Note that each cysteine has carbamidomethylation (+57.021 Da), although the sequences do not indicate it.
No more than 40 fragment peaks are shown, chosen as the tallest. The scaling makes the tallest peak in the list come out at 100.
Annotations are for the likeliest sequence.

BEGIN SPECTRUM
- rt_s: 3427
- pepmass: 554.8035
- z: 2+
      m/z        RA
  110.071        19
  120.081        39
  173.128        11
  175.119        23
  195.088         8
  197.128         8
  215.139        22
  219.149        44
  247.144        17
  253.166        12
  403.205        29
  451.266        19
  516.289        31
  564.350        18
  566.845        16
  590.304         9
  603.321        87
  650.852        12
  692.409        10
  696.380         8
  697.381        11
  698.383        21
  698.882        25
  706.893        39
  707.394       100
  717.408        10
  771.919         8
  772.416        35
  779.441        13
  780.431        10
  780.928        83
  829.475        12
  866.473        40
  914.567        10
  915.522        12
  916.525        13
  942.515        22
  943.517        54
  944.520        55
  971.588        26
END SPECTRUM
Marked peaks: {"175.119": "y1", "215.139": "a2", "451.266": "y3", "564.350": "y4", "692.409": "y5", "779.441": "y6", "866.473": "y7"}
Peptide candidates:
- ELSSQIYLR (fairly high)
Formula: C49H81N13O16
Theoretical neutral mass: 1107.5924 Da
Bonds covered: 6 of 8
Probable second peptide in the scan: VFLRPGTGNISINNR (3+), giving b2 247.144, y3 403.205, y4 516.289, y5 603.321, b9 942.515

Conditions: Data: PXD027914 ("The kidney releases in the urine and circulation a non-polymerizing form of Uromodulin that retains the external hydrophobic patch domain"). Sample conditions: organism: Homo sapiens; method: Orbitrap Fusion Lumos, trypsin digest, EThcD. Digestion: trypsin. Peptides were fragmented with HCD.